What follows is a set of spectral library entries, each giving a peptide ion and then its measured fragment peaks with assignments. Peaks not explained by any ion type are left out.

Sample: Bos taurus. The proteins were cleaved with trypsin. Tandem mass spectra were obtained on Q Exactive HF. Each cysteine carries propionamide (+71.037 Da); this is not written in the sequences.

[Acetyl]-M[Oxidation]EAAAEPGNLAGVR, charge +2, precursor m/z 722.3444
1) 175.119 / 13 (y1)
2) 190.053 / 36 (b1)
3) 272.124 / 14 (EAA internal)
4) 319.094 / 41 (b2)
5) 390.133 / 53 (b3)
6) 461.169 / 40 (b4)
7) 532.209 / 11 (b5)
8) 783.441 / 100 (y8)
9) 912.484 / 26 (y9)
10) 983.521 / 30 (y10)
11) 1054.554 / 22 (y11)
Assignment confidence: very likely, 90%

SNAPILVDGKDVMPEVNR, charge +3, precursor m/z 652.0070
1) 175.119 / 9 (y1)
2) 183.149 / 32 (PI-CO internal)
3) 185.056 / 11 (b2-NH3)
4) 186.123 / 7 (GK internal)
5) 202.082 / 95 (b2)
6) 211.144 / 25 (PI internal)
7) 273.118 / 30 (b3)
8) 282.179 / 8 (API internal)
9) 307.666 / 27 (y5++)
10) 324.227 / 25 (PIL internal)
11) 388.228 / 11 (y3)
12) 423.294 / 7 (PILV internal)
13) 572.792 / 10 (y10++)
14) 614.324 / 100 (y5)
15) 630.310 / 11 (y11++)
16) 679.838 / 15 (y12++)
17) 727.382 / 7 (y13-H2O++)
18) 736.381 / 37 (y13++)
19) 745.365 / 36 (y6)
20) 792.923 / 15 (y14++)
21) 841.447 / 62 (y15++)
22) 844.431 / 23 (y7)
23) 876.963 / 18 (y16++)
24) 959.454 / 21 (y8)
25) 1144.572 / 17 (y10)
26) 1259.605 / 19 (y11)
Assignment confidence: near certain, 99%